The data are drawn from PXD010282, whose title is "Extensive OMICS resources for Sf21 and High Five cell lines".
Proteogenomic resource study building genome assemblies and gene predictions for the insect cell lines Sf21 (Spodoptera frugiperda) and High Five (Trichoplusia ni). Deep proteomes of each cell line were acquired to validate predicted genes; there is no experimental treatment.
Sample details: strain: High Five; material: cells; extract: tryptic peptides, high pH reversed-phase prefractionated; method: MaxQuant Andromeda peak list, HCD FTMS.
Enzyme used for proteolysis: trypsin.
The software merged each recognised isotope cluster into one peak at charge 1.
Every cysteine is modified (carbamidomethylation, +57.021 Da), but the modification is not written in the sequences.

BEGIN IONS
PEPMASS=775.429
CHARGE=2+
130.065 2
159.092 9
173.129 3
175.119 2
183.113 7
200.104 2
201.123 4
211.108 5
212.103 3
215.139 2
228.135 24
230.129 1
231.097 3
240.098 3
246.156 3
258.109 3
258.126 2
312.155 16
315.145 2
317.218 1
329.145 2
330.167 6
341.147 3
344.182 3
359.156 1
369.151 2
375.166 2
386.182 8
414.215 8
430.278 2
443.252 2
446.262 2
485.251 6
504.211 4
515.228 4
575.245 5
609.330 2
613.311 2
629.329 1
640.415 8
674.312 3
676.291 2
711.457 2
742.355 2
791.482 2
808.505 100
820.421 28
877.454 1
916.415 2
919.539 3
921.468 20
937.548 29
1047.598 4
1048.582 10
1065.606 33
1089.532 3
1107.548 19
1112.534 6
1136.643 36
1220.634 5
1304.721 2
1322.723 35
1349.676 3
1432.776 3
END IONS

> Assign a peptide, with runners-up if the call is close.
  VQWAQEPAPIAIAR (0.99)

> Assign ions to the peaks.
[(808.505, "y8"), (1136.643, "y11"), (1322.723, "y12"), (1065.606, "y10"), (937.548, "y9"), (228.135, "b2"), (1048.582, "y10-NH3"), (159.092, "imm W"), (414.215, "b3"), (640.415, "y6"), (386.182, "int(QWA)"), (485.251, "b4"), (211.108, "b2-NH3"), (1047.598, "y10-H2O"), (515.228, "int(WAQE)"), (919.539, "y9-H2O"), (240.098, "int(QE-H2O)"), (1432.776, "y13-H2O"), (246.156, "y2"), (258.109, "int(QE)"), (791.482, "y8-NH3"), (430.278, "y4"), (711.457, "y7"), (175.119, "y1"), (742.355, "b6"), (258.126, "int(WA)"), (329.145, "int(AQE)"), (200.104, "int(AQ)"), (613.311, "b5"), (315.145, "int(QW)"), (230.129, "int(WA-CO)")]

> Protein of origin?
Forkhead box protein K1 (LOC118263974, A0A9R0EGM4, Spodoptera frugiperda), residues 30 to 43; it is shared, with other genes numbering 2.

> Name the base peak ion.
m/z 808.505 is y8: the last 8 residues (PAPIAIAR), charge 1+.

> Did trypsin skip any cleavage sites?
No.